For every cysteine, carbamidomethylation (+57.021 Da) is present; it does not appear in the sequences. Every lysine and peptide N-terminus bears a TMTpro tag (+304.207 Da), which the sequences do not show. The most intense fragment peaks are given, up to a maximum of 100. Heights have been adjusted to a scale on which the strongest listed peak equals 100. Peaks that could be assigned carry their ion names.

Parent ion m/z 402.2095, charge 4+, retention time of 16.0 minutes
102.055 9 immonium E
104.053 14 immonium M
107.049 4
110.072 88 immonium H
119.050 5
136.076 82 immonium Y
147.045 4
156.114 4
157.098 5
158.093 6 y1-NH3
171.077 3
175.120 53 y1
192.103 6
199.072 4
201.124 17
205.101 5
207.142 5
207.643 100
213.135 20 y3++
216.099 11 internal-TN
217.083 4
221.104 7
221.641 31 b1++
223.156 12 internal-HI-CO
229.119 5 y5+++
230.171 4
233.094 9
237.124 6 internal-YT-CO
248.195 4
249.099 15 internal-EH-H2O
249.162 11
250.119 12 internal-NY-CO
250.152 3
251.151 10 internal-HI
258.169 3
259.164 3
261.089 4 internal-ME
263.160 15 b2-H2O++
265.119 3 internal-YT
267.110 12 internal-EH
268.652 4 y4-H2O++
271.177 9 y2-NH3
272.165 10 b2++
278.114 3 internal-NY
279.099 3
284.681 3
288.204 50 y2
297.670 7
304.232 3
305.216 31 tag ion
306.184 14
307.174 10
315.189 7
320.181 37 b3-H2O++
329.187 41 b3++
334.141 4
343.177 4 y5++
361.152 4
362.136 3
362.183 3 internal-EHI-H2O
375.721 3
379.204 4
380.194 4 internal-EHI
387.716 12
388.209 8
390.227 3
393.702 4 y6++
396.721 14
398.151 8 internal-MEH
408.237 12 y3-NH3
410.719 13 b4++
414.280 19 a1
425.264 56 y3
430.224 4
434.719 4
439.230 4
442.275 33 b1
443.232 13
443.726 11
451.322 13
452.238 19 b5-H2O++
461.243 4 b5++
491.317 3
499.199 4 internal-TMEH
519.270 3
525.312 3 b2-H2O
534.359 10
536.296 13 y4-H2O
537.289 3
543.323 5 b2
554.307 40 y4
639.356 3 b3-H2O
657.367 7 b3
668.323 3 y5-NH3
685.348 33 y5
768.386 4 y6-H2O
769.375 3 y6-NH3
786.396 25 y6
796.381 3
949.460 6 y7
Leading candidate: HTNYTMEHIR
Confidence: 50%
Other contenders: HTNYTMEHLR (confidence 50%)
Leucine and isoleucine cannot be told apart here.

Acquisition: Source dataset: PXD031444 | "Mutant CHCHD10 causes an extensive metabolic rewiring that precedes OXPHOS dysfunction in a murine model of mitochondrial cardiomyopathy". Organism: Mus musculus. Experimental condition: material: heart. The protease here was trypsin. Instrument: Orbitrap Fusion Lumos, HCD.